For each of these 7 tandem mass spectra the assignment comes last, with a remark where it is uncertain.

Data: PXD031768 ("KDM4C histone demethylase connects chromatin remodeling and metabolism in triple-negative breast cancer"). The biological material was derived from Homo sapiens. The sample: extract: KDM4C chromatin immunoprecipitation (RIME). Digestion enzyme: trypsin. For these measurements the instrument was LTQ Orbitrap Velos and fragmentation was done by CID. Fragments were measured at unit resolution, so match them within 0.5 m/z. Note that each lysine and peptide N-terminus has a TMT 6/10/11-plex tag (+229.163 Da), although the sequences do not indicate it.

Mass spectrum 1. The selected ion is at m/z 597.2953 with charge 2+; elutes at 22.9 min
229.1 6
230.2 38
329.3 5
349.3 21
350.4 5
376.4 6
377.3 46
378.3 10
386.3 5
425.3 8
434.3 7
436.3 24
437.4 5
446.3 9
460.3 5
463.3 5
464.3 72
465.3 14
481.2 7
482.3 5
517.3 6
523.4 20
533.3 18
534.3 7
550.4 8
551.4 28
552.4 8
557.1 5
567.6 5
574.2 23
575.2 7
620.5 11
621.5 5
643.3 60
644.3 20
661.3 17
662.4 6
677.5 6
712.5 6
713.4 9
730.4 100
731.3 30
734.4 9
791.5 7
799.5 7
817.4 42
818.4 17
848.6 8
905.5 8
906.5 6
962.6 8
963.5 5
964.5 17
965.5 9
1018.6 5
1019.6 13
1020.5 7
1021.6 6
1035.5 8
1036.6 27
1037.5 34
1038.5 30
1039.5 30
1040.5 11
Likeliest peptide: FSSS[Dehydrated]GGGGGGGR, probability 55% or FSS[Dehydrated]SGGGGGGGR, probability 35%
Positional isomers that this scan does not fully resolve.
From protein: Keratin, type I cytoskeletal 9 (KRT9, P35527)
Neutral mass: 1192.576 Da
Peak annotations for the first candidate: y4-17 at 329.3; a1 at 349.3; b1 at 377.3; b1 iso1 at 378.3; y5-17 at 386.3; a2 at 436.3; b2-18 at 446.3; y6 at 460.3; b2 at 464.3; b2 iso1 at 465.3; y7 at 517.3; a3 at 523.4; b3-18 at 533.3; b3 at 551.4; b3 iso1 at 552.4; y8 at 574.2; y8 iso1 at 575.2; b4 at 620.5; b4 iso1 at 621.5; y9 at 643.3; y9 iso1 at 644.3; b5 at 677.5; y10-18 at 712.5; y10-17 at 713.4; y10 at 730.4; y10 iso1 at 731.3; b6 at 734.4; b7 at 791.5; y11-18 at 799.5; y11 at 817.4; y11 iso1 at 818.4; b8 at 848.6; b9 at 905.5; b9 iso1 at 906.5; b10 at 962.6; b10 iso1 at 963.5; b11 at 1019.6; b11 iso1 at 1020.5

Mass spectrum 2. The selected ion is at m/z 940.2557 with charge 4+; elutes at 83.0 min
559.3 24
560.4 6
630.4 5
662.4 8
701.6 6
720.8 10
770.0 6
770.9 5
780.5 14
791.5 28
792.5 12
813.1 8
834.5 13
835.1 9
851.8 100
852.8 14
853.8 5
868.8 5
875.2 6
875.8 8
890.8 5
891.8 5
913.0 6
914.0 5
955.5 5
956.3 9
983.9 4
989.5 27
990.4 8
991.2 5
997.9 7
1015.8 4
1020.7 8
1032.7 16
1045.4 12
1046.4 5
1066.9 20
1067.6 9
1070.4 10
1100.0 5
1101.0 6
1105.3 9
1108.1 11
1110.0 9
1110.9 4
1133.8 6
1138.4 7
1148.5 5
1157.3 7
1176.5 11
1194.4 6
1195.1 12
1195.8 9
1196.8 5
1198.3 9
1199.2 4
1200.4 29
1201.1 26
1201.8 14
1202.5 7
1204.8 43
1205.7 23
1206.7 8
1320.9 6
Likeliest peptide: DVDAAYMSKVELEAKVDALN[Deamidated]DEINFLR with an M+1 precursor, probability 65% or DVDAAYMSKVELEAKVDALNDEIN[Deamidated]FLR with an M+1 precursor, probability 15% or DVDAAYMSKVELEAKVDALNDEINFLR with an M+2 precursor, probability 5%
The 1 Da shift has two readings: isotope or deamidation.
From protein: Keratin, type II cytoskeletal 7 (KRT7, P08729)
Neutral mass: 3756.994 Da (M+1 peak)
Peak annotations for the first candidate: b3 at 559.3; b3 iso1 at 560.4; b4 at 630.4; y5 at 662.4; b5 at 701.6; b9(2+) at 720.8; b10(2+) at 770.0; b15(3+) at 780.5; y6 at 791.5; y6 iso1 at 792.5; b11(2+) at 834.5; b17(3+) at 851.8; y15(2+) at 989.5; b22(3+) at 1032.7; y17(2+) at 1110.0; y11 at 1320.9

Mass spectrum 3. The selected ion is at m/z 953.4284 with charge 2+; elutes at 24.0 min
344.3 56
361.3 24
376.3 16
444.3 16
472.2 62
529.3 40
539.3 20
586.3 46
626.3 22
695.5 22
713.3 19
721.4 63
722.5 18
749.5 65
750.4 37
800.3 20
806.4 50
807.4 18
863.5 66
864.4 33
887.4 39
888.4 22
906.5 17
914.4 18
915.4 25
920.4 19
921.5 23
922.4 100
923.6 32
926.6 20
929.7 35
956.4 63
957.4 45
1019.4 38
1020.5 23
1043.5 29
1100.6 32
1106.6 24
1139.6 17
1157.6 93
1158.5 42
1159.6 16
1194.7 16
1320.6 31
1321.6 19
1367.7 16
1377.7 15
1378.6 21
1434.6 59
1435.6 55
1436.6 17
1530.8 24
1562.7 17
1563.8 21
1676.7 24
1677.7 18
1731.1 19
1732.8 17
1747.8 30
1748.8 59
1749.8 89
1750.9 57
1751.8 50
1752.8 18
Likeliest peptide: NQGGYGGS[Dehydrated]SSSSSYGSGR, probability 70% or NQGGYGGSS[Dehydrated]SSSSYGSGR, probability 15%
Positional isomers that this scan does not fully resolve.
Neutral mass: 1904.842 Da
Peak annotations for the first candidate: b1 at 344.3; y4 at 376.3; a2 at 444.3; b2 at 472.2; b3 at 529.3; y5 at 539.3; b4 at 586.3; y6 at 626.3; y7 at 713.3; a5 at 721.4; b5 at 749.5; b5 iso1 at 750.4; y8 at 800.3; b6 at 806.4; b6 iso1 at 807.4; b7 at 863.5; b7 iso1 at 864.4; y9 at 887.4; y9 iso1 at 888.4; b8-18 at 914.4; b8-17 at 915.4; b9 at 1019.4; b9 iso1 at 1020.5; y11 at 1043.5; y12 at 1100.6; b10 at 1106.6; y13-18 at 1139.6; y13 at 1157.6; y13 iso1 at 1158.5; y14 at 1320.6; y14 iso1 at 1321.6; b13 at 1367.7; y15 at 1377.7; y16 at 1434.6; y16 iso1 at 1435.6; b14 at 1530.8; y17 at 1562.7; y17 iso1 at 1563.8

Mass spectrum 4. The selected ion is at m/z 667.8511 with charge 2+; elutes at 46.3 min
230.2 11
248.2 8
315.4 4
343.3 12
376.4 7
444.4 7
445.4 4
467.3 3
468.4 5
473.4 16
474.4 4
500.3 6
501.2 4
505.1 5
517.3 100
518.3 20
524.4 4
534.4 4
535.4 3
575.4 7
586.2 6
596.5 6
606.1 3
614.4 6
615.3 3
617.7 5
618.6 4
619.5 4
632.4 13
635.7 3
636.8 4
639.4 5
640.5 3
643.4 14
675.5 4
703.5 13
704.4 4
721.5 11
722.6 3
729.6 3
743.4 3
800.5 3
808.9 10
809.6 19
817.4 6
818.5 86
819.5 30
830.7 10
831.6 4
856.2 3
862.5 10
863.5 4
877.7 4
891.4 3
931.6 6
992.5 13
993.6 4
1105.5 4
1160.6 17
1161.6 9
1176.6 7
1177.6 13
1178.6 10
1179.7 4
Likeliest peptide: LTMQN[Deamidated]LNDR, probability 70% or ITMQN[Deamidated]LNDR, probability 30%
These differ only by I and L, which have the same mass.
Neutral mass: 1333.688 Da
Peak annotations for the first candidate: a1 at 315.4; b1 at 343.3; b2 at 444.4; y4-17 at 500.3; y4 at 517.3; y4 iso1 at 518.3; b3 at 575.4; y5-18 at 614.4; y5 at 632.4; a4 at 675.5; b4 at 703.5; b4 iso1 at 704.4; y6-17 at 743.4; b5-18 at 800.5; b5 at 818.5; b5 iso1 at 819.5; y7 at 891.4; b6 at 931.6; y8 at 992.5; y8 iso1 at 993.6; b8 at 1160.6; b8 iso1 at 1161.6

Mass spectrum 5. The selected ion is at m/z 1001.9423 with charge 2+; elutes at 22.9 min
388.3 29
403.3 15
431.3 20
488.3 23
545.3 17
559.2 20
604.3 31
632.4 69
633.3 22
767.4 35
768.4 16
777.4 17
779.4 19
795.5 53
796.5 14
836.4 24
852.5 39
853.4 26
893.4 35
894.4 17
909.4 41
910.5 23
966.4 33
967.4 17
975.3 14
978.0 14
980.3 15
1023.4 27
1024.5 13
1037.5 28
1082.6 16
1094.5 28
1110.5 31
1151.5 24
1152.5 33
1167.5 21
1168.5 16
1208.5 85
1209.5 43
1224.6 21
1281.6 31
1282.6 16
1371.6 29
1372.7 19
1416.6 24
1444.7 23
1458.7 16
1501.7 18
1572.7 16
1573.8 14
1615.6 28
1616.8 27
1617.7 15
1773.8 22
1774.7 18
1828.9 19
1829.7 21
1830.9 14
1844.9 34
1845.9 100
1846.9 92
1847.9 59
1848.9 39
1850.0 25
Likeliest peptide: GGSGGSYGGGGSGGGYGGGS[Dehydrated]GSR, probability 45% or GGSGGSYGGGGSGGGYGGGSGS[Dehydrated]R, probability 45%
Positional isomers that this scan does not fully resolve.
From protein: Keratin, type I cytoskeletal 9 (KRT9, P35527)
Neutral mass: 2001.870 Da
Peak annotations for the first candidate: y4 at 388.3; a3 at 403.3; b3 at 431.3; b4 at 488.3; b5 at 545.3; y7 at 559.2; a6 at 604.3; b6 at 632.4; b6 iso1 at 633.3; a7 at 767.4; b7-18 at 777.4; y9 at 779.4; b7 at 795.5; b7 iso1 at 796.5; y10 at 836.4; b8 at 852.5; b8 iso1 at 853.4; y11 at 893.4; y11 iso1 at 894.4; b9 at 909.4; b9 iso1 at 910.5; b10 at 966.4; b10 iso1 at 967.4; y12 at 980.3; b11 at 1023.4; b11 iso1 at 1024.5; y13 at 1037.5; y14 at 1094.5; b12 at 1110.5; y15 at 1151.5; b13 at 1167.5; b13 iso1 at 1168.5; y16 at 1208.5; y16 iso1 at 1209.5; b14 at 1224.6; b15 at 1281.6; b15 iso1 at 1282.6; y17 at 1371.6; y17 iso1 at 1372.7; b16 at 1444.7; y18 at 1458.7; b17 at 1501.7; y20 at 1572.7; y20 iso1 at 1573.8; b19 at 1615.6; b19 iso1 at 1616.8; b22 at 1828.9; b22 iso1 at 1829.7

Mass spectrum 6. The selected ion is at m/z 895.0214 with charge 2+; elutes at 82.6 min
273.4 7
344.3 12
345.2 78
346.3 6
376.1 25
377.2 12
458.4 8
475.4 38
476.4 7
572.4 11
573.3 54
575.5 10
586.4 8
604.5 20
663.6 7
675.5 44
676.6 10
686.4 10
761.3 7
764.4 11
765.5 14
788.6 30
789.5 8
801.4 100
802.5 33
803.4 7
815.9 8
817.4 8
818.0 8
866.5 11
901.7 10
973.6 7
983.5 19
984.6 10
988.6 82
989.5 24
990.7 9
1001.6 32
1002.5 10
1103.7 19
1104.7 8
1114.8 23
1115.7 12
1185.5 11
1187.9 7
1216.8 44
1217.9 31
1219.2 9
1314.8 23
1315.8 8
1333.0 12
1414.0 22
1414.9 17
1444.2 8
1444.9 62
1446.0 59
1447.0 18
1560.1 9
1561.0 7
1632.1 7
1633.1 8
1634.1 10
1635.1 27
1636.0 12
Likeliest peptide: N[Deamidated]LDLDSIIAEVK, probability 95%
Formula: C74[13C]8H139N15[15N]2O26
Monoisotopic mass: 1788.0286 Da
Neutral mass: 1788.028 Da
Peak annotations: b1 at 345.2; y2 at 475.4; y2 iso1 at 476.4; b3 at 573.3; y3-18 at 586.4; y3 at 604.5; y4 at 675.5; y4 iso1 at 676.6; b4 at 686.4; y5 at 788.6; y5 iso1 at 789.5; b5 at 801.4; b5 iso1 at 802.5; y6 at 901.7; a7 at 973.6; b7-18 at 983.5; y7 at 988.6; y7 iso1 at 989.5; b7 at 1001.6; b7 iso1 at 1002.5; y8 at 1103.7; y8 iso1 at 1104.7; b8 at 1114.8; b8 iso1 at 1115.7; y9 at 1216.8; y9 iso1 at 1217.9; b10 at 1314.8; b10 iso1 at 1315.8; y11 at 1444.9; y11 iso1 at 1446.0

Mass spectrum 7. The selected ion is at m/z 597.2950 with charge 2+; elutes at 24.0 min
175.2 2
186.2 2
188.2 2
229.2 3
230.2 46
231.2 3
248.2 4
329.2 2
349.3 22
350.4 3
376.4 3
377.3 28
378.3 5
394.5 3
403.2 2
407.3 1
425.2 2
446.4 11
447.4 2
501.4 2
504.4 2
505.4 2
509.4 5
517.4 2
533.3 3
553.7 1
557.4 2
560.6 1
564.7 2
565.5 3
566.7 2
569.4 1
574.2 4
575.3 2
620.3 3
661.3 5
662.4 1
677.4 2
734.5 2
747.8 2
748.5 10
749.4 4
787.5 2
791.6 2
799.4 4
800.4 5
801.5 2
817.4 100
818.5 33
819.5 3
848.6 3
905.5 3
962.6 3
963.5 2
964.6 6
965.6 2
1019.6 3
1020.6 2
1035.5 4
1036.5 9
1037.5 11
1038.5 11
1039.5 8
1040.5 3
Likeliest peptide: FS[Dehydrated]SSGGGGGGGR, probability 85%
Formula: C46[13C]4H77N16[15N]O17
Monoisotopic mass: 1192.5788 Da
From protein: Keratin, type I cytoskeletal 9 (KRT9, P35527)
Neutral mass: 1192.575 Da
Peak annotations: y1 at 175.2; y6(2+) at 230.2; a1 at 349.3; b1 at 377.3; b1 iso1 at 378.3; b2 at 446.4; b2 iso1 at 447.4; b3 at 533.3; y8-17 at 557.4; b4 at 620.3; y9 at 661.3; y9 iso1 at 662.4; b5 at 677.4; b6 at 734.5; y10 at 748.5; y10 iso1 at 749.4; b7 at 791.6; y11-18 at 799.4; y11-17 at 800.4; y11-17 iso1 at 801.5; y11 at 817.4; y11 iso1 at 818.5; b8 at 848.6; b9 at 905.5; b10 at 962.6; b10 iso1 at 963.5; b11 at 1019.6; b11 iso1 at 1020.6